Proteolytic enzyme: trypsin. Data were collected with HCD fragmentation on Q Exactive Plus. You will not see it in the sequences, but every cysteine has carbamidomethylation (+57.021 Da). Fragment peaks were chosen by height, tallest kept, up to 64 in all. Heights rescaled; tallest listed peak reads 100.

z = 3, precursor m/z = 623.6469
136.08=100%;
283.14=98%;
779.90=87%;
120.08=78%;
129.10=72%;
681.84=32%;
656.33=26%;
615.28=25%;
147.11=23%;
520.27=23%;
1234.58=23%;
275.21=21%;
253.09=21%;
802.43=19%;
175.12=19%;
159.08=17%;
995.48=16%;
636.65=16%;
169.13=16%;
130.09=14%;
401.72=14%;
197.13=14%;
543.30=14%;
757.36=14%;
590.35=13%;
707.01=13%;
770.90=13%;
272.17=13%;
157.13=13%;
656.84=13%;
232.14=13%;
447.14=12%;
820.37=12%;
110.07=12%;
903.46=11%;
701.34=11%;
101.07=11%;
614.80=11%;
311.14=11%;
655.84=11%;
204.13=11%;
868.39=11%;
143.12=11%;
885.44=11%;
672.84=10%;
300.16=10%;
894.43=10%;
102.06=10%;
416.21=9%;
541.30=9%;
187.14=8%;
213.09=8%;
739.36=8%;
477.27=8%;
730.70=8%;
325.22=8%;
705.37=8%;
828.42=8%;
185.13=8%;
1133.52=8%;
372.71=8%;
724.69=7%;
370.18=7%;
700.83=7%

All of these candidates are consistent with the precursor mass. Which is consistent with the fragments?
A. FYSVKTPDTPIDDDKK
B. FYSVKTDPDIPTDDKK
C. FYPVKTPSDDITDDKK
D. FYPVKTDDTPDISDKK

D = FYPVKTDDTPDISDKK. Per candidate, the matched b and y ions number 4 for A, 4 for B, 7 for C and 13 for D.

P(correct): 0.99
Peak identities:
imm(F) 120.08
y1-H2O 129.10
y1-NH3 130.09
imm(Y) 136.08
y1 147.11
int. PV-CO 169.13
int. PV 197.13
int. PD 213.09
y2 275.21
a2 283.14
b2 311.14
int. PVK 325.22
y7++ 401.72
y4 477.27
y14+++ 520.27
int. PVKTD 541.30
y5 590.35
y12-H2O++ 672.84
y12++ 681.84
y6 705.37
y14-H2O++ 770.90
y14++ 779.90
y7 802.43
y8 903.46
y10 1133.52
y11 1234.58